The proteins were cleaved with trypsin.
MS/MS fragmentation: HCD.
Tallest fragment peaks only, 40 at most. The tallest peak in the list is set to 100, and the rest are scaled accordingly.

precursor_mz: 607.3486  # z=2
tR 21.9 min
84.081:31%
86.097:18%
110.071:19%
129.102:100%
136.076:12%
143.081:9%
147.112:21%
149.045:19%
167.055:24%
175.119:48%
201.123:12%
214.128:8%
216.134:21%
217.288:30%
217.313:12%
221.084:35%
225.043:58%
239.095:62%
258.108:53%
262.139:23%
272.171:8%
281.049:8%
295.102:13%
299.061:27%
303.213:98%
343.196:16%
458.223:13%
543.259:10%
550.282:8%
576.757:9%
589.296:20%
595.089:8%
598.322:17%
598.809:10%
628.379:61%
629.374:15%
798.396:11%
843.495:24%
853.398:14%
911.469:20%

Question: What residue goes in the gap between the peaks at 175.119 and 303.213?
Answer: The peaks are 128.094 apart, matching lysine (K) with residue mass 128.095.

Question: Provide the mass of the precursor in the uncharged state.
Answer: Taking the proton mass 1.00728 off the m/z and then multiplying by 2 gives 1212.683 Da.

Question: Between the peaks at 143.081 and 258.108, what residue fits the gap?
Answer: They sit 115.027 apart, and that matches aspartate (D) (residue mass 115.027).

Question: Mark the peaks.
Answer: 175.119 [y1 +R], 303.213 [y2 +K], 628.379 [y5 +PID], 843.495 [y7 +SK], 143.081 [b2 +AA], 258.108 [b3 +D], 458.223 [b5 +LS], 911.469 [b9], 84.081 [K-17 immonium], 86.097 [L/I immonium]

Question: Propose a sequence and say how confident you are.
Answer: {"AADLSKPIDKR": "secure"}

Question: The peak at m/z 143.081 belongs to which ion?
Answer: The peak at m/z 143.081 is assigned to b2, which represents the first 2 residues (AA), charge 1+.